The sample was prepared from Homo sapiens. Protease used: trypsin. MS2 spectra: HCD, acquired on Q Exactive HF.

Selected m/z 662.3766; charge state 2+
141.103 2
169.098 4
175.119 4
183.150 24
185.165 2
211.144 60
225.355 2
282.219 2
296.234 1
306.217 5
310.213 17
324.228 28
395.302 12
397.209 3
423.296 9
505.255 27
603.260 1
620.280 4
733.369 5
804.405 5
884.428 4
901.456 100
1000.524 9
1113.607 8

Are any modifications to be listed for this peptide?
Yes, list carbamidomethylation on C10.

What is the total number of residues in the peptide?
The peptide is 12 residues long.

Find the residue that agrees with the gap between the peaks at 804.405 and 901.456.
The distance between the peaks is 97.051, which fits the residue mass of proline (P), 97.053.

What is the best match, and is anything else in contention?
1. LPLVPALDGC[Carbamidomethyl]LR 99%

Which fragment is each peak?
y1 (175.119); y4 (505.255); y5 (620.280); y6 (733.369); y7 (804.405); y8 (901.456); y9 (1000.524); y10 (1113.607); b2 (211.144); b3 (324.228); b4 (423.296); y5-NH3 (603.260); y8-NH3 (884.428); b3-H2O (306.217); a2 (183.150); a3 (296.234); a4 (395.302); PA-CO internal (141.103); PA internal (169.098); PLV internal (310.213); PALD internal (397.209)